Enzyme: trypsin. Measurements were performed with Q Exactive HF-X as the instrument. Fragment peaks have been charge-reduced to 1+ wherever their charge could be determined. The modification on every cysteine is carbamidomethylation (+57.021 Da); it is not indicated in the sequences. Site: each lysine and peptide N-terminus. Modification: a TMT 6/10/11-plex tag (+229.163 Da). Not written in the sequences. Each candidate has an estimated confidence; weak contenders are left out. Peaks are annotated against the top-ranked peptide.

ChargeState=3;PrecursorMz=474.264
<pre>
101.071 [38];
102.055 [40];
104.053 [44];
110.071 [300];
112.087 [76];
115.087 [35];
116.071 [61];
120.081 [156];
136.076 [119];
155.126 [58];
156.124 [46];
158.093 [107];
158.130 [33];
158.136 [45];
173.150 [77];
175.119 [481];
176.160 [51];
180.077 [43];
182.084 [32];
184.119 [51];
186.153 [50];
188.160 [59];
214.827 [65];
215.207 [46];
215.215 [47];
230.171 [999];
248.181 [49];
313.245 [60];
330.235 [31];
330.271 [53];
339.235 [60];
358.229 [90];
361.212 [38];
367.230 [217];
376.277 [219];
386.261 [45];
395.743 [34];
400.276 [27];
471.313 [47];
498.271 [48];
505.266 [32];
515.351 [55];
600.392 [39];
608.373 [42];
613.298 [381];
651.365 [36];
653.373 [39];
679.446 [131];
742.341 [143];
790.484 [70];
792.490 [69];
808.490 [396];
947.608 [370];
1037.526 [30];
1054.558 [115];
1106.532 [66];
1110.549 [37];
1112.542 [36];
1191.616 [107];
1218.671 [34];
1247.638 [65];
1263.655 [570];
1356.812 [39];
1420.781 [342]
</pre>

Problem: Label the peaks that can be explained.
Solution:
  175.119 y(1)
  679.446 y(3)
  808.490 y(4)
  1054.558 y(6)
  367.230 b(1)
  184.119 b(1)^2+
  498.271 b(2)
  613.298 b(3)
  742.341 b(4)
  158.093 y(1)-NH3
  515.351 y(2)-NH3
  790.484 y(4)-H2O
  395.743 y(4)-H2O^2+
  1037.526 y(6)-NH3
  339.235 a(1)
  1420.781 p
  102.055 immonium E
  104.053 immonium M
  110.071 immonium H
  112.087 immonium R-NH3
  120.081 immonium F
  230.171 intact tag

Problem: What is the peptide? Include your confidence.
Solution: HMDEFKR (95%)

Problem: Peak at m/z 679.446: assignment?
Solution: m/z 679.446 represents y(3), namely the last 3 residues (FKR), charge 1+.

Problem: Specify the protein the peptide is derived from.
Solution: Laminin subunit gamma-2 (LAMC2, Q13753), residues 888 to 894.